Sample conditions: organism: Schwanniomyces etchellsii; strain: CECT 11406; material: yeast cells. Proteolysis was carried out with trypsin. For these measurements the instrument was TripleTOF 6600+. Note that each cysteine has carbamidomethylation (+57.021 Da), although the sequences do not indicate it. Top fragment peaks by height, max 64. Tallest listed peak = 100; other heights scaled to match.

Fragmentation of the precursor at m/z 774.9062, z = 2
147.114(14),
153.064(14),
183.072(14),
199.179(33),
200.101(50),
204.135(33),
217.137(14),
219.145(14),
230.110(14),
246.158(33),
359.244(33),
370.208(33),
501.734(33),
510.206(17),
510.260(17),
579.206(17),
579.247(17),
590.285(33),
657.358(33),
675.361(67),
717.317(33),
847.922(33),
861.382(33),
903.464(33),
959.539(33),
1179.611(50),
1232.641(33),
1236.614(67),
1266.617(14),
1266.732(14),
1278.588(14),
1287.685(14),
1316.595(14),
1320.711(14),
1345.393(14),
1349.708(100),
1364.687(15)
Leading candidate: AQLGGYSANSQLIAR
ID confidence: highly likely
Bonds covered: 6 of 14
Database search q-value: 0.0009
Residues whose order the peaks leave open: A1-Q2, G5-Y6, S7-L12, A14-R15
Labelled peaks:
147.114(14) = none,
153.064(14) = none,
183.072(14) = none,
199.179(33) = none,
200.101(50) = b_2,
204.135(33) = none,
217.137(14) = none,
219.145(14) = none,
230.110(14) = none,
246.158(33) = y_2,
359.244(33) = y_3,
370.208(33) = b_4,
501.734(33) = none,
510.206(17) = none,
510.260(17) = none,
579.206(17) = none,
579.247(17) = none,
590.285(33) = b_6,
657.358(33) = none,
675.361(67) = y_13++,
717.317(33) = none,
847.922(33) = none,
861.382(33) = none,
903.464(33) = none,
959.539(33) = y_9,
1179.611(50) = y_11,
1232.641(33) = none,
1236.614(67) = y_12,
1266.617(14) = none,
1266.732(14) = none,
1278.588(14) = none,
1287.685(14) = none,
1316.595(14) = none,
1320.711(14) = none,
1345.393(14) = none,
1349.708(100) = y_13,
1364.687(15) = none